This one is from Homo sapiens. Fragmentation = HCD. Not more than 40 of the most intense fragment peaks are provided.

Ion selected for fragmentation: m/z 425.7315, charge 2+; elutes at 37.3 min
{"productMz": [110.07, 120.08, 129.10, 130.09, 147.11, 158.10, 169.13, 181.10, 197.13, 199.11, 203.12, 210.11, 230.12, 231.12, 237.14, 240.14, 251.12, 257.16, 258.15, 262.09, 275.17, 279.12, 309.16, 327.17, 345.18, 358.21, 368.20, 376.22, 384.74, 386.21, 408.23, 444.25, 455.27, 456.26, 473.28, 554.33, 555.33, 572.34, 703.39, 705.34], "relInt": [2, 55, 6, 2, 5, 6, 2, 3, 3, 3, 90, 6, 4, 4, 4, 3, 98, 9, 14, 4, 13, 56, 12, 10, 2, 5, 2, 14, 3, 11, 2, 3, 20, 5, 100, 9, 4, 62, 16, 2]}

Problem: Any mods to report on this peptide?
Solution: Modifications to report: none.

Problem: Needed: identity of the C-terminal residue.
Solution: Residue: lysine (K).

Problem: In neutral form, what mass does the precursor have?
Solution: From (m/z − 1.00728) × 2 we get 849.448 Da.

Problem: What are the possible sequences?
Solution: FMVPTQK
Est. probability: 99%

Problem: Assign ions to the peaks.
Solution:
immonium F: 120.08
y1-18: 129.10
y1-17: 130.09
y1: 147.11
VP-28 internal: 169.13
PT-18 internal: 181.10
VP internal: 197.13
PT internal: 199.11
TQ internal: 230.12
MV internal: 231.12
y4(2+): 237.14
a2: 251.12
y2-18: 257.16
y2-17: 258.15
y2: 275.17
b2: 279.12
PTQ-18 internal: 309.16
PTQ internal: 327.17
y3-18: 358.21
y3: 376.22
y4-18: 455.27
y4: 473.28
y5-18: 554.33
y5: 572.34
y6: 703.39

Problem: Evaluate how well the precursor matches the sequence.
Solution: +7.7 ppm, based on a calculated m/z of 425.7282.